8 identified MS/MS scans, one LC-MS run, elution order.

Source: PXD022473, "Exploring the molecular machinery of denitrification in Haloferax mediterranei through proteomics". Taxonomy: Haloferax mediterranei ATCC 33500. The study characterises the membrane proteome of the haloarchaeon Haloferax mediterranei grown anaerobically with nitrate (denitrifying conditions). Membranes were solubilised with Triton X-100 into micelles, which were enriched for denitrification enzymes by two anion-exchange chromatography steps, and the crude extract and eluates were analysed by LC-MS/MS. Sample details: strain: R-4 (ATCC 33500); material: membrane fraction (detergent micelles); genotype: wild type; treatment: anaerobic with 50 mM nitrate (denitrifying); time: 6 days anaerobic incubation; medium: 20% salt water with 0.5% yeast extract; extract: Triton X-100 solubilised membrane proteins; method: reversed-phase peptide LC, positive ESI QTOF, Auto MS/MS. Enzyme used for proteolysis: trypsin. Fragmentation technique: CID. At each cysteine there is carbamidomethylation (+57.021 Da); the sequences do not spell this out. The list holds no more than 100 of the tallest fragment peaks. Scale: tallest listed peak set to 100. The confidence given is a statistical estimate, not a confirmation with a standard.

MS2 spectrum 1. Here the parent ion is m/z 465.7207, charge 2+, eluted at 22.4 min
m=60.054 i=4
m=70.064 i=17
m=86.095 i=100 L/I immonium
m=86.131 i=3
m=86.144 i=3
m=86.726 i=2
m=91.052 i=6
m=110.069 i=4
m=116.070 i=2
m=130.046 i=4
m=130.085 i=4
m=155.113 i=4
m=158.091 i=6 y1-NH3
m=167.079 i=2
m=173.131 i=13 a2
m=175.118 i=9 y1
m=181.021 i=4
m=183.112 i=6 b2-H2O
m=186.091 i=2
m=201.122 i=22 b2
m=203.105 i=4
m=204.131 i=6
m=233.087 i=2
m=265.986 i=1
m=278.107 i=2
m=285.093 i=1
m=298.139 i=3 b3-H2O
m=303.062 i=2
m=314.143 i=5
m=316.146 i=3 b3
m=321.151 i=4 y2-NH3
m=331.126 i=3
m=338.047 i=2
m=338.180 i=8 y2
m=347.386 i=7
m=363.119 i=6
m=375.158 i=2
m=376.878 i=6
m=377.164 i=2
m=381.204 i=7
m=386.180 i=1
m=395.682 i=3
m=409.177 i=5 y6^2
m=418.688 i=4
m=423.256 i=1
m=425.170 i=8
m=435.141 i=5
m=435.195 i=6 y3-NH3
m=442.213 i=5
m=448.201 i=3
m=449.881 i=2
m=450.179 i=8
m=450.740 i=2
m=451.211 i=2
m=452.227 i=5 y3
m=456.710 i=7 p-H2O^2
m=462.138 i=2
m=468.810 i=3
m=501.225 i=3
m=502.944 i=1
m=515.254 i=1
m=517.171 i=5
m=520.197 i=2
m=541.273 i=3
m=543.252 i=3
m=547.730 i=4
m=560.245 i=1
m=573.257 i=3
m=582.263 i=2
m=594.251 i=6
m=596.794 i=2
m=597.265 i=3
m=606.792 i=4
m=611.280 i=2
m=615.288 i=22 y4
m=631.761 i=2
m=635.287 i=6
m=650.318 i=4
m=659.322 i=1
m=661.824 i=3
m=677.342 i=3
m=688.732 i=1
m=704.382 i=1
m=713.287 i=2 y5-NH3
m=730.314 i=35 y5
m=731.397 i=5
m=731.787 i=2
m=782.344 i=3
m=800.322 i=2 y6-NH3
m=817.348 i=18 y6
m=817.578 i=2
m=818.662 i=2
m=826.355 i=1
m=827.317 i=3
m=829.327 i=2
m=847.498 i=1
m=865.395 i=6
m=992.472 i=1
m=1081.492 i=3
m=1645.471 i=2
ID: LSDYNYR
Assignment confidence: almost certain

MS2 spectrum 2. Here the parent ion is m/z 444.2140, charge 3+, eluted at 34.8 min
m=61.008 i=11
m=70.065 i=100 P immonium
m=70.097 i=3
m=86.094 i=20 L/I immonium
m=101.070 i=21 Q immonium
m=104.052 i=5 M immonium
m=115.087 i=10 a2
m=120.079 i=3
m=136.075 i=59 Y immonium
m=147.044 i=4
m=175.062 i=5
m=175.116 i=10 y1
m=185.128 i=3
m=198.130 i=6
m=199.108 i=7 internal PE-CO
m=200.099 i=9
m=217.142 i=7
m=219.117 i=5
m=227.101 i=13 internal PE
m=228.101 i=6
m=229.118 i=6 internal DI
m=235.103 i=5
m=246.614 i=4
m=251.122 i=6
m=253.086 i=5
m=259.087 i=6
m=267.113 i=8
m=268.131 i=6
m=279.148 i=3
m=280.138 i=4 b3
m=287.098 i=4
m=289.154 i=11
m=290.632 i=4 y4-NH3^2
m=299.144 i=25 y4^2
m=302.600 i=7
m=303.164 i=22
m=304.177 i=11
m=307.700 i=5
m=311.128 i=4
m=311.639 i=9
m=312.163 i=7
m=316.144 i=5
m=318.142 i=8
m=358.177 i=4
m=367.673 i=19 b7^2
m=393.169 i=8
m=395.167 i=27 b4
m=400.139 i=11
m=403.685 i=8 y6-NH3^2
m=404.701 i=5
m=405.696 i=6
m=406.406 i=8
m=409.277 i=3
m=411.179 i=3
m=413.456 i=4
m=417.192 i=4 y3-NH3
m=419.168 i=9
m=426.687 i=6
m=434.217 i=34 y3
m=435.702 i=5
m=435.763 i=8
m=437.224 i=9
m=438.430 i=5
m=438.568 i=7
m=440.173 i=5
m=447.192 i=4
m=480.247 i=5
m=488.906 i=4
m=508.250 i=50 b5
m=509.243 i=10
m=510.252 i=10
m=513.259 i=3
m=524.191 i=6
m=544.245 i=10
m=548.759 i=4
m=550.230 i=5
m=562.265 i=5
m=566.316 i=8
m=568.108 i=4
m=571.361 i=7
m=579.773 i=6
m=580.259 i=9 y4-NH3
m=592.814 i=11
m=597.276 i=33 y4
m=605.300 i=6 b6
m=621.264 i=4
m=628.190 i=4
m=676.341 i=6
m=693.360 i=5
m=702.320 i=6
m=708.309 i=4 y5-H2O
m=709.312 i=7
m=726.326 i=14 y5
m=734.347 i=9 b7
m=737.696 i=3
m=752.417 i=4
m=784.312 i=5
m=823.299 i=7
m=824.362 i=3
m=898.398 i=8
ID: AAHDIPEYMQR
Assignment confidence: almost certain

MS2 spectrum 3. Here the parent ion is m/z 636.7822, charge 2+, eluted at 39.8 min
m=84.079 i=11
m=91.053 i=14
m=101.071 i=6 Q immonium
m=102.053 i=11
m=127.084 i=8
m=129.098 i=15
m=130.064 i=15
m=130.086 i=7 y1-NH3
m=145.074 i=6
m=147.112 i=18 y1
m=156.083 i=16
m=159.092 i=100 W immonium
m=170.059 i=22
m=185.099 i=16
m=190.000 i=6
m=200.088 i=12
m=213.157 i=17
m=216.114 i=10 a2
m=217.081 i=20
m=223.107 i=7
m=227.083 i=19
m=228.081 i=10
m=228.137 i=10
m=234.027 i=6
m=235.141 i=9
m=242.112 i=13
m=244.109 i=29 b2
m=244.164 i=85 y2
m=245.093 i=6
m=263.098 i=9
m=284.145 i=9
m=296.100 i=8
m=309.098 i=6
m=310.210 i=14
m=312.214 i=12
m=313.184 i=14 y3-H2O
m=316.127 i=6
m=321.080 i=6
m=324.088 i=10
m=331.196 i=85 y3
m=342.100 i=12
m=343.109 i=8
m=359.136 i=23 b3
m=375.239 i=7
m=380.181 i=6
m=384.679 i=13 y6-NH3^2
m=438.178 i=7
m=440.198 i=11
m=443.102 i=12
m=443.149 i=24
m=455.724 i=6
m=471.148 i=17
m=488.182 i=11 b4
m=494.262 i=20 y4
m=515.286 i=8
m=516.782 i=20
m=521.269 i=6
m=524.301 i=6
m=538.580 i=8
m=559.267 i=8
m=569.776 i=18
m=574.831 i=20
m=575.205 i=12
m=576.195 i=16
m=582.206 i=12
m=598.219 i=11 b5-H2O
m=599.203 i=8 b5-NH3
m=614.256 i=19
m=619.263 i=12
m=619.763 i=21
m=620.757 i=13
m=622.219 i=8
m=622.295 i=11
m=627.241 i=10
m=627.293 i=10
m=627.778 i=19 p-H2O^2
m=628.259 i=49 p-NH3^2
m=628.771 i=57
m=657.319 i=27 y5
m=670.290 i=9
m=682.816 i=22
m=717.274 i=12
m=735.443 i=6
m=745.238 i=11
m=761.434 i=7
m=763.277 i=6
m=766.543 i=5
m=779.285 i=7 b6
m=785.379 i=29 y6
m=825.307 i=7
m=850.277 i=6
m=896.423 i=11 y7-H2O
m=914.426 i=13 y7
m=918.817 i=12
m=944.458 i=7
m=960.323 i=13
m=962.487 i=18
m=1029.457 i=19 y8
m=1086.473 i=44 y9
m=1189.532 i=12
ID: WGDEQYYSPK
Assignment confidence: almost certain

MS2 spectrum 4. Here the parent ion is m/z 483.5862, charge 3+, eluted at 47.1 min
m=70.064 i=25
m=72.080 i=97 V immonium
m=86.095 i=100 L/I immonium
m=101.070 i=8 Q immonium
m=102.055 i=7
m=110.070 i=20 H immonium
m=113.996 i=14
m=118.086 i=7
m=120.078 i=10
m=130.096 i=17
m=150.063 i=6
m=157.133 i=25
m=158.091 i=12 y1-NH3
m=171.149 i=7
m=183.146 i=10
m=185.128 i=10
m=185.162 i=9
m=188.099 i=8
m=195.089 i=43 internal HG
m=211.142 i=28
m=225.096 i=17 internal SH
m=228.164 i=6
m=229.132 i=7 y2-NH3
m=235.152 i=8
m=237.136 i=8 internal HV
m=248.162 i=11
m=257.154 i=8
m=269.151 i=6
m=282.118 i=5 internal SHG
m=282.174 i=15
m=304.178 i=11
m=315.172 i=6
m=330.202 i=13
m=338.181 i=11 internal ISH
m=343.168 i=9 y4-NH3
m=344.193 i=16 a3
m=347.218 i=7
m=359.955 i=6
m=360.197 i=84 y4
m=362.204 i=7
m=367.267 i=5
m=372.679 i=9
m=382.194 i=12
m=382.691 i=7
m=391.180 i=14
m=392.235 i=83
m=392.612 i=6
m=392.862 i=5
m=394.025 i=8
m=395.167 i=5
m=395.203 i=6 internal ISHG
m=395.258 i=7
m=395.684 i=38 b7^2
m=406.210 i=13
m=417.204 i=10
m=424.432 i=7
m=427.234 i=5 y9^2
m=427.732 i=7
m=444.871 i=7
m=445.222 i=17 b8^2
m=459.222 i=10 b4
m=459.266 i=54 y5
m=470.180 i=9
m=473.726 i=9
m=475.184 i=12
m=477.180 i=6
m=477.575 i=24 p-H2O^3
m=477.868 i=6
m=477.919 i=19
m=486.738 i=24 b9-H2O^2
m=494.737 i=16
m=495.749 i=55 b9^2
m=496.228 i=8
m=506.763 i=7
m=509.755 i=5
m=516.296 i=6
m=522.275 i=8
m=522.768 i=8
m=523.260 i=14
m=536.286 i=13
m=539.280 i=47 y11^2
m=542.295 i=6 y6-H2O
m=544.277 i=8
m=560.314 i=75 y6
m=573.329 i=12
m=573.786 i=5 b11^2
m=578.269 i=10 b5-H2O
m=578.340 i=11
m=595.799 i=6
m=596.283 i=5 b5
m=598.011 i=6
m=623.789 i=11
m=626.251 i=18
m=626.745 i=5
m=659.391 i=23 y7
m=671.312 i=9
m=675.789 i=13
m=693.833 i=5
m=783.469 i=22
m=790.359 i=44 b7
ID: (pyro)-QFISHGHVTVGGAR
Assignment confidence: almost certain

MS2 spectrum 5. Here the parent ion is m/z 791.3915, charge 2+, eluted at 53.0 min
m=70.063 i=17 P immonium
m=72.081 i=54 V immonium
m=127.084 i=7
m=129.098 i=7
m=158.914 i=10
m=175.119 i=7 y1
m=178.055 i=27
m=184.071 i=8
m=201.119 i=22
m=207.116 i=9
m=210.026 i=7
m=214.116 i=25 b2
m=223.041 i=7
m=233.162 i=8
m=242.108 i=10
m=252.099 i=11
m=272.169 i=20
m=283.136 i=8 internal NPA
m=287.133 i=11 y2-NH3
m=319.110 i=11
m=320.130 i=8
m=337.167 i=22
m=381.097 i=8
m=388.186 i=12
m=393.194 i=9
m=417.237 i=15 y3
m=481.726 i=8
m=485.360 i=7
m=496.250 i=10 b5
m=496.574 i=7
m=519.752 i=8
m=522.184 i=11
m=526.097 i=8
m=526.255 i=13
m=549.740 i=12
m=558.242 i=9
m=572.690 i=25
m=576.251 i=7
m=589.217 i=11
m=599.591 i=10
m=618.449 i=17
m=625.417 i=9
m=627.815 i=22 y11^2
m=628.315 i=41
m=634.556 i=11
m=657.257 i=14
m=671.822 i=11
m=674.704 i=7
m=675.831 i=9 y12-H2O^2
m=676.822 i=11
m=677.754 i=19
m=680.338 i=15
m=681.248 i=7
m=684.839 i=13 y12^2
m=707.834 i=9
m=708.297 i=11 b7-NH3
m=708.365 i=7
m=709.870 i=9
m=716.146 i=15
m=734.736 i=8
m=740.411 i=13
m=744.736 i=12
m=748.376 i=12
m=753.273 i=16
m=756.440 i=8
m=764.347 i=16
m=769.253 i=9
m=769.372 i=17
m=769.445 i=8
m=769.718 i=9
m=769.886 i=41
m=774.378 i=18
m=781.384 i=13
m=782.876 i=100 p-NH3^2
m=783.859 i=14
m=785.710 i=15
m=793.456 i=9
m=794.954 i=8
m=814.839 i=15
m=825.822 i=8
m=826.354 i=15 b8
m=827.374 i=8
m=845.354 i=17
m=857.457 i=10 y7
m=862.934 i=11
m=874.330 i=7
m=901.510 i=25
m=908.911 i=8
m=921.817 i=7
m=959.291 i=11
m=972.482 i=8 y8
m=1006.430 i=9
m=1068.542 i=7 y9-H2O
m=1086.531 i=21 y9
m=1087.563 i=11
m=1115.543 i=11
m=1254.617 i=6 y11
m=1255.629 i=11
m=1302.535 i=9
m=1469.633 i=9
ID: VNNPANDTPELLER
Assignment confidence: highly likely

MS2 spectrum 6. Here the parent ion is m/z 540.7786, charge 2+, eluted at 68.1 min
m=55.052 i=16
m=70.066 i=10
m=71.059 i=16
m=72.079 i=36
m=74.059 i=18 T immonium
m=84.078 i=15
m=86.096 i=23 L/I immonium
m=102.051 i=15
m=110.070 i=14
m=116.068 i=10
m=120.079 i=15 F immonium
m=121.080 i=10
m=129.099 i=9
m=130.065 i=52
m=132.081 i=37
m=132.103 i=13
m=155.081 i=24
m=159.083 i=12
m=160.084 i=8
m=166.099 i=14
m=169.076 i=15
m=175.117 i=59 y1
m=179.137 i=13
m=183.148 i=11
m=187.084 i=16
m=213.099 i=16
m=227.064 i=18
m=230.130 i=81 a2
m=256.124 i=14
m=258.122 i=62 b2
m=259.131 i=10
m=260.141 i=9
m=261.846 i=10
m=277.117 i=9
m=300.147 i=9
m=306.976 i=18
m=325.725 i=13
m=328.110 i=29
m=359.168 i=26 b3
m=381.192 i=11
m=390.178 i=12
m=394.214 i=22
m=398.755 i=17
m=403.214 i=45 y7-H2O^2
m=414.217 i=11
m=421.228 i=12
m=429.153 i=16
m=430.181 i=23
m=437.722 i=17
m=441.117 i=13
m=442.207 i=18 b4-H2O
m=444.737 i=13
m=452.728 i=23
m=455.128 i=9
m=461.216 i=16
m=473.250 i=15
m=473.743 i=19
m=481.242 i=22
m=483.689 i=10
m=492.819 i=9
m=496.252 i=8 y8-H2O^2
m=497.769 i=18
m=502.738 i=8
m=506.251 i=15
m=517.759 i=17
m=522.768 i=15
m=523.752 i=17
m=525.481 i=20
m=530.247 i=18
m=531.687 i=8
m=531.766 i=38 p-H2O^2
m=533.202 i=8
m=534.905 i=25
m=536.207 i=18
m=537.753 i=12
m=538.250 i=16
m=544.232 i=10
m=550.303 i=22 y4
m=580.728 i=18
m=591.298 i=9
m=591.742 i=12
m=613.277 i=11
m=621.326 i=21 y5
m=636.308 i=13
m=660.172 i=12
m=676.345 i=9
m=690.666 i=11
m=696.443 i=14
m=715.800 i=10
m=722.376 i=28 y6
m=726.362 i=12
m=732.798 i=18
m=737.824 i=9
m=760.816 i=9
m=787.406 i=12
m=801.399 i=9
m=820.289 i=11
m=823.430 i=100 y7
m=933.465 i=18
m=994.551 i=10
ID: AWTTAFLDR
Assignment confidence: almost certain

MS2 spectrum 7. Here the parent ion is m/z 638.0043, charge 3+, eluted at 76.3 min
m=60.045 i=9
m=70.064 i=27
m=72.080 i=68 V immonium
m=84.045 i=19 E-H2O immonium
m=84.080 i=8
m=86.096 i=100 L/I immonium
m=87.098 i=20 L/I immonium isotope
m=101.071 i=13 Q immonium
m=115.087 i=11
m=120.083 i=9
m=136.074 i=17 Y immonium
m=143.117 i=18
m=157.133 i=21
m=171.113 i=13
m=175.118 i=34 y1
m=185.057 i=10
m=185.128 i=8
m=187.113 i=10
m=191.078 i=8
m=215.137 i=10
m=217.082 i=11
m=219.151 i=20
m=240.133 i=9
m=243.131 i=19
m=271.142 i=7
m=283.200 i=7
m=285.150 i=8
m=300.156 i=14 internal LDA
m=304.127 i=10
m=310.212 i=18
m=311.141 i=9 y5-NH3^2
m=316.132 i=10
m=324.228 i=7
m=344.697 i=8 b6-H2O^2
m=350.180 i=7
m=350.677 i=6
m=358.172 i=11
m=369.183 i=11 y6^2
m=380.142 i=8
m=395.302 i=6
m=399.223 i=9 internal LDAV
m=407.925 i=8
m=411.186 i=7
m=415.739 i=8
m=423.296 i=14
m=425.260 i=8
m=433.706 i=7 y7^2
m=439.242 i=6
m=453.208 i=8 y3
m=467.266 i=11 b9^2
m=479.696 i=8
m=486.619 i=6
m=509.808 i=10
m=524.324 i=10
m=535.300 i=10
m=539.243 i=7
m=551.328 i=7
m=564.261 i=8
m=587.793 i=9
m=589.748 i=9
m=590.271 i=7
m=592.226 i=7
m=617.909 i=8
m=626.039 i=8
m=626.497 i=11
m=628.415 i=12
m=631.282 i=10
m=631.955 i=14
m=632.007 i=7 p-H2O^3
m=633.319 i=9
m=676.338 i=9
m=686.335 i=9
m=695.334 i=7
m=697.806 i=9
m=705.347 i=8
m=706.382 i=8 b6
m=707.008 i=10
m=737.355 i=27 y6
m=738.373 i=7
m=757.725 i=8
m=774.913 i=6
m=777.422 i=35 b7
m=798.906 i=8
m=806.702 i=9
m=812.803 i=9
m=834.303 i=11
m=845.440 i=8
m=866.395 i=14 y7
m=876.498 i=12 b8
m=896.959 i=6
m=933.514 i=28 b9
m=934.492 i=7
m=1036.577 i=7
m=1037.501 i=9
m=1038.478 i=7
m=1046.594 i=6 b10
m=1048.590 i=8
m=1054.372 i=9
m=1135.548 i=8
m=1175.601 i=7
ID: VHQLLDAVGLEVGQYDR
Assignment confidence: almost certain

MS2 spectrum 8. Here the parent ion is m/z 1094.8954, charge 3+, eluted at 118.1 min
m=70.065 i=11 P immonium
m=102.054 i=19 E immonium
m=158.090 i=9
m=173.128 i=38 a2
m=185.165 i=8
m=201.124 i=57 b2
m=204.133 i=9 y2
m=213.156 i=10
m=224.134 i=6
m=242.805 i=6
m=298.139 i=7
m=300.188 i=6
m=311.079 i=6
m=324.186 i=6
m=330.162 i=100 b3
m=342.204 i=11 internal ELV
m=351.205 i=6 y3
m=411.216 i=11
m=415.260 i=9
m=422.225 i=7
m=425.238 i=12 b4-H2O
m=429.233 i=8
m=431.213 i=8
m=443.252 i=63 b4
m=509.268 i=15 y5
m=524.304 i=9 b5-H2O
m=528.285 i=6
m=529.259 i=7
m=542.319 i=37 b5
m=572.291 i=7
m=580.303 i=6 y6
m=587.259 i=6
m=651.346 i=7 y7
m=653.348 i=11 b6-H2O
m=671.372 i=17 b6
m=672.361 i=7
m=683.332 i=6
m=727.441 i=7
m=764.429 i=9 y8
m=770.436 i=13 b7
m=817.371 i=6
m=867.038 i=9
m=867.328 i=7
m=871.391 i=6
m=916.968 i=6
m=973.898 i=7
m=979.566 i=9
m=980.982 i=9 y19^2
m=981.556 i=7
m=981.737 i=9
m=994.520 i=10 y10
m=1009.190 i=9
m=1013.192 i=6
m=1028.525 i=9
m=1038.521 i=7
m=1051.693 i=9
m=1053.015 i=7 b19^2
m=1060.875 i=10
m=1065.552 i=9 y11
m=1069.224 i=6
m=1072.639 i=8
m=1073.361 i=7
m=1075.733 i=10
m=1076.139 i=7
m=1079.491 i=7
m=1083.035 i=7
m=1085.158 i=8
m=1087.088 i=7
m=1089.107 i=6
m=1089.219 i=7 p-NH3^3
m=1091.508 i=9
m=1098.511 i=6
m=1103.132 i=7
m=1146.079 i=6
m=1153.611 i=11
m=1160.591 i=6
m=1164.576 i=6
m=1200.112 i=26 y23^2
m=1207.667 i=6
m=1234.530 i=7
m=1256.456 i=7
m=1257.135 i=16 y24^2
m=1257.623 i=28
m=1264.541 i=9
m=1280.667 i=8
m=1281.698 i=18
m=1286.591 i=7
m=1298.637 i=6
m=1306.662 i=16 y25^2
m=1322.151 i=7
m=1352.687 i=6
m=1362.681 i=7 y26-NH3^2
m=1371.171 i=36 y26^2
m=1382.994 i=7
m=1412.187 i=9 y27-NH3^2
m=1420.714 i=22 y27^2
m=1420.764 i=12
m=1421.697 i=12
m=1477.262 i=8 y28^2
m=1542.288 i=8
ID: SLELVEVNPILDEHNETATLATELAASAFGK
Assignment confidence: almost certain